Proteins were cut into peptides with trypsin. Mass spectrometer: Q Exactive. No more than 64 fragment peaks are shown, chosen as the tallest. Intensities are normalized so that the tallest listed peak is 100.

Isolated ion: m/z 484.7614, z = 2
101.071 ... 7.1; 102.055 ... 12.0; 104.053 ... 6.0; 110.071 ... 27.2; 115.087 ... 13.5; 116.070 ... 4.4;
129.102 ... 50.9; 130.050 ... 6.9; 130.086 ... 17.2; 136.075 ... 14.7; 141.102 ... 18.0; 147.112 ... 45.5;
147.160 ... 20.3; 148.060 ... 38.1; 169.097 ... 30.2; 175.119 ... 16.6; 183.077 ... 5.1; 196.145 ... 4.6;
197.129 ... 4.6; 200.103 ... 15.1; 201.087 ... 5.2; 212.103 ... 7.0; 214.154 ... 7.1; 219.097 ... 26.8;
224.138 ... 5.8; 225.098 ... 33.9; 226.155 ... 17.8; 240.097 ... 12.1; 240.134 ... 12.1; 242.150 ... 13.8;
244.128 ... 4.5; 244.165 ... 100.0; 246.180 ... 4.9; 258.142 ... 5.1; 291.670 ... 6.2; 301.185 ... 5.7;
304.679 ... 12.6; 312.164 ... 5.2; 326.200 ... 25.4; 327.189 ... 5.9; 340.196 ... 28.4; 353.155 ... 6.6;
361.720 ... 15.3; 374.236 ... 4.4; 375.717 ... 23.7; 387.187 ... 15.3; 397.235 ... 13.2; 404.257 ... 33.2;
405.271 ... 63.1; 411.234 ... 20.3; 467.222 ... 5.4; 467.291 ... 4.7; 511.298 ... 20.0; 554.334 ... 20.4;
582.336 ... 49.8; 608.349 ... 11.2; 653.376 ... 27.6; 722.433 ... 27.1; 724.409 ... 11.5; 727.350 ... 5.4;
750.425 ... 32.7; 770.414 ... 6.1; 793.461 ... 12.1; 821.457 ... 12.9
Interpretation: RKPEAPAAE, probability 95%
Mods: none; Elemental formula: C41H69N13O14; Bonds covered: 5 of 8; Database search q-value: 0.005; Measured neutral mass: 967.508 Da; Order not shown by the fragments: R1-E4
What each peak is: 148.060 y1+ | 219.097 y2+ | 387.187 y4+ | 511.298 b4+ | 582.336 b5+ | 291.670 b5++ | 340.196 b6++ | 750.425 b7+ | 375.717 b7++ | 821.457 b8+ | 411.234 b8++ | 130.050 y1-H2O+ | 201.087 y2-H2O+ | 722.433 a7+ | 793.461 a8+ | 240.134 int. APA | 102.055 immonium E